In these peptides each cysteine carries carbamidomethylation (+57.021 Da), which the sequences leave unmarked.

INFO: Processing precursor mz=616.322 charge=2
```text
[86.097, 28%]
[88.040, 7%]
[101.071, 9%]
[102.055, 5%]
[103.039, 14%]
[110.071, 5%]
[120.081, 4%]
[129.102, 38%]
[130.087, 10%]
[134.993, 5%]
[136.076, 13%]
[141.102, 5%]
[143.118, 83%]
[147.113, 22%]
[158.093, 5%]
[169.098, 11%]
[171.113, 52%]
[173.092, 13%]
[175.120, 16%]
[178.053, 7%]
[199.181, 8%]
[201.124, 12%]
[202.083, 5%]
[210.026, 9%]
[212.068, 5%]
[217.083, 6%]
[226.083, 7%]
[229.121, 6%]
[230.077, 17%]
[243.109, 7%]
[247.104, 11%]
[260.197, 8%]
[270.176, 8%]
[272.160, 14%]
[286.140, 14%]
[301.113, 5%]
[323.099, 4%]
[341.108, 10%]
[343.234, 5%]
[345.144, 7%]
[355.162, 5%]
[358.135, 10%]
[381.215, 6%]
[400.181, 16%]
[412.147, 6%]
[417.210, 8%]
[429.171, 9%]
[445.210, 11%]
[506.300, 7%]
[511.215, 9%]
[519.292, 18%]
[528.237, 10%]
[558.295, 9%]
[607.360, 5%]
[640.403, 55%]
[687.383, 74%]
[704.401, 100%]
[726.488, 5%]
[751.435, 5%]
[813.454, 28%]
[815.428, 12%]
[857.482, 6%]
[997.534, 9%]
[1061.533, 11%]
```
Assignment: AVDNQPTVM(ox)IK
Confidence: very high
Mods: oxidation on M9
Monoisotopic mass: 1230.6278 Da
Matched intensity: 60%
Cleavages seen: 7 of 10
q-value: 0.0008
Protein's organism: Saccharomyces cerevisiae
Observed mass: 1230.629 Da
Peak labels: 147.113: y1 | 260.197: y2 | 506.300: y4 | 704.401: y6 | 1061.533: y9 | 171.113: b2 | 286.140: b3 | 400.181: b4 | 528.237: b5 | 129.102: y1-H2O | 130.087: y1-NH3 | 343.234: y3-CH4SO | 640.403: y6-CH4SO | 815.428: y7-NH3 | 997.534: y9-CH4SO | 511.215: b5-NH3 | 143.118: a2 | 201.124: int(TV) | 202.083: int(DN-CO) | 230.077: int(DN) | 243.109: int(NQ) | 358.135: int(DNQ) | 445.210: int(PTVM(ox)) | 558.295: int(PTVM(ox)I) | 86.097: L/I immonium | 88.040: D immonium | 101.071: Q immonium

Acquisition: The study covers Chlamydomonas reinhardtii and Saccharomyces cerevisiae. Proteins were cut into peptides with trypsin. The experiment used Q Exactive HF as its mass spectrometer. Fragment peaks have been charge-reduced to 1+ wherever their charge could be determined.